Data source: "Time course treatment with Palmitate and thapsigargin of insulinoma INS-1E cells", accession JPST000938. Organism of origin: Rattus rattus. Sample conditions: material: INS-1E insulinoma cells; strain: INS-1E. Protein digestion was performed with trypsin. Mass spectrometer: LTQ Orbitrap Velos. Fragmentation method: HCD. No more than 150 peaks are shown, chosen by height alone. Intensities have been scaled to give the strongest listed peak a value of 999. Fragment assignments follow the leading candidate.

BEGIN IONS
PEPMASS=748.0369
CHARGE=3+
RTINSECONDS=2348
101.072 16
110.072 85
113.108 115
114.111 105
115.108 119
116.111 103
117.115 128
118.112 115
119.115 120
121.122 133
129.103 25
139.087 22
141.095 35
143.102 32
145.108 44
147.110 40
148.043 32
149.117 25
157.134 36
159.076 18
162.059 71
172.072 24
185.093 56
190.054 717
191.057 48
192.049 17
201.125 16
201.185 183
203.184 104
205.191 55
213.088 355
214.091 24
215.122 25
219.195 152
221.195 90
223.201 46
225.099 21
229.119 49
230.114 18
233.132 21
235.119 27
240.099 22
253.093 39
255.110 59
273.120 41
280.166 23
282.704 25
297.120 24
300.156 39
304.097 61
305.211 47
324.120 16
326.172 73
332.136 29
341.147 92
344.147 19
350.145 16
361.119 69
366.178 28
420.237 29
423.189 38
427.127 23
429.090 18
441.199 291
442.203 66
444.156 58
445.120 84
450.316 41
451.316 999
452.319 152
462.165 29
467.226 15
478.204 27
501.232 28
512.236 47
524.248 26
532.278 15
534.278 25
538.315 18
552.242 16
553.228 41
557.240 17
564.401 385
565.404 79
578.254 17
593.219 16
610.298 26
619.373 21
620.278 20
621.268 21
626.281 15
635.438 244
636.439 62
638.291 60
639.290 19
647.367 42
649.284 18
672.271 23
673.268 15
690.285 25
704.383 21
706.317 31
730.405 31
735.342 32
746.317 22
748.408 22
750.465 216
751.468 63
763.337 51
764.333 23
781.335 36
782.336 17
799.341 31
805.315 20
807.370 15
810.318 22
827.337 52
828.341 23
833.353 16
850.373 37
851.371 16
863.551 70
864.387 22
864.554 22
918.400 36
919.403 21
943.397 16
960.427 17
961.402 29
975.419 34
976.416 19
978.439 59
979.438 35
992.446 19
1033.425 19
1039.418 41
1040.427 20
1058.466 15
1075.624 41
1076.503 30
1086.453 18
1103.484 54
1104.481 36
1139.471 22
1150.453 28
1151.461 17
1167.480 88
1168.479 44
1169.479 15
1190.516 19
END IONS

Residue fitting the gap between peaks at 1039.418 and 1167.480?
Difference 128.062, in line with glutamine (Q) (residue mass 128.059).

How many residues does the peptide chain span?
The peptide has 17 residues.

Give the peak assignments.
- 101.072: imm. Q
- 110.072: imm. H
- 113.108: reporter ion
- 114.111: reporter ion
- 115.108: reporter ion
- 116.111: reporter ion
- 117.115: reporter ion
- 118.112: reporter ion
- 119.115: reporter ion
- 121.122: reporter ion
- 159.076: int. GT
- 162.059: a1
- 172.072: int. NG
- 185.093: int. PD-CO
- 190.054: b1
- 191.057: b1 isotope
- 201.125: int. LD-CO
- 213.088: int. PD
- 214.091: int. PD isotope
- 225.099: int. DH-CO
- 229.119: int. LD
- 235.119: int. HP
- 240.099: b2-CH4SO
- 253.093: int. DH
- 255.110: int. NGT-H2O
- 273.120: int. NGT
- 282.704: y2++
- 297.120: b3-CH4SO
- 300.156: int. LDA
- 304.097: b2
- 305.211: intact tag
- 326.172: int. PDL
- 341.147: int. PDQ
- 344.147: int. DLD
- 350.145: int. DHP
- 361.119: b3
- 366.178: int. LDH
- 441.199: int. PDLD
- 442.203: int. PDLD isotope
- 444.156: b4-H2O
- 451.316: y1
- 452.319: y1 isotope
- 462.165: b4
- 467.226: int. TLDH
- 478.204: int. HPDQ
- 512.236: int. PDLDA
- 538.315: y7++
- 553.228: int. PDQPD
- 557.240: b5-H2O
- 564.401: y2
- 565.404: y2 isotope
- 626.281: b6-CH4SO
- 635.438: y3
- 636.439: y3 isotope
- 672.271: b6-H2O
- 673.268: b6-H2O isotope
- 690.285: b6
- 750.465: y4
- 751.468: y4 isotope
- 763.337: b7-CH4SO
- 764.333: b7-CH4SO isotope
- 799.341: a7
- 810.318: b7-NH3
- 827.337: b7
- 828.341: b7 isotope
- 863.551: y5
- 864.554: y5 isotope
- 975.419: b9-CH4SO
- 976.416: b9-CH4SO isotope
- 1039.418: b9
- 1040.427: b9 isotope
- 1075.624: y7
- 1103.484: b10-CH4SO
- 1104.481: b10-CH4SO isotope
- 1139.471: a10
- 1150.453: b10-NH3
- 1151.461: b10-NH3 isotope
- 1167.480: b10
- 1168.479: b10 isotope
- 1169.479: b10 2nd isotope

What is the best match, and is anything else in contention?
  [Acetyl]-M[Oxidation]NGTLDHPDQPDLDAIK[iTRAQ8plex] (confidence 99%)

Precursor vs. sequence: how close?
Error -0.1 ppm vs. calculated m/z 748.0369.